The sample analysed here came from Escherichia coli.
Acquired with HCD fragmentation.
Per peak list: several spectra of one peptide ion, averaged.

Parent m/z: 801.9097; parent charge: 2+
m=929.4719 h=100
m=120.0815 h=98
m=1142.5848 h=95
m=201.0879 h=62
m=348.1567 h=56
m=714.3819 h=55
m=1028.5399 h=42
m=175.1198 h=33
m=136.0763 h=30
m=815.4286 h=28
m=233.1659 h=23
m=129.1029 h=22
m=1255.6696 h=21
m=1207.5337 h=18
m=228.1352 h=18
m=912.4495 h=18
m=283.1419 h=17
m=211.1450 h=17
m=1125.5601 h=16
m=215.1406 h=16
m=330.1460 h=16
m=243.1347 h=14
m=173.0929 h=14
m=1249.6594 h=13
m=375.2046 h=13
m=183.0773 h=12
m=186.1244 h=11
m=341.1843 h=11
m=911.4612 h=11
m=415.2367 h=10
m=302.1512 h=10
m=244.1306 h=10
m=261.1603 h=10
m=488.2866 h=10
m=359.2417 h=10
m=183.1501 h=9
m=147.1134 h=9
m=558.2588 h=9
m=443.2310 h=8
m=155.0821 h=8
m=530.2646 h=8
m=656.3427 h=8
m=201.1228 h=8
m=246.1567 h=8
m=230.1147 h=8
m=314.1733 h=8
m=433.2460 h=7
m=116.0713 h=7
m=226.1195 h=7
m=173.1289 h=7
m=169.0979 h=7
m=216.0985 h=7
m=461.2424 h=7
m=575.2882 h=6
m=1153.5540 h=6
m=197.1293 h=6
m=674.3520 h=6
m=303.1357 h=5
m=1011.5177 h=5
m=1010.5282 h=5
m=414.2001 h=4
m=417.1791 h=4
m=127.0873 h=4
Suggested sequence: EAFINVNTPEELAR 99%
Modifications: none | Formula: C70H111N19O24
Labelled peaks: 120.08 is imm F | 173.09 is a2 | 175.12 is y1 | 183.08 is b2-H2O | 201.09 is b2 | 215.14 is int. EL-CO | 216.10 is int. NT | 228.14 is int. IN | 233.17 is int. FI-CO | 243.13 is int. EL | 246.16 is y2 | 261.16 is int. FI | 314.17 is int. ELA | 330.15 is b3-H2O | 348.16 is b3 | 359.24 is y3 | 375.20 is int. FIN | 433.25 is a4 | 443.23 is b4-H2O | 461.24 is b4 | 488.29 is y4 | 558.26 is b5-NH3 | 575.29 is b5 | 656.34 is b6-H2O | 674.35 is b6 | 714.38 is y6 | 815.43 is y7 | 911.46 is y8-H2O | 912.45 is y8-NH3 | 929.47 is y8 | 1010.53 is y9-H2O | 1011.52 is y9-NH3 | 1028.54 is y9 | 1125.56 is y10-NH3 | 1142.58 is y10 | 1255.67 is y11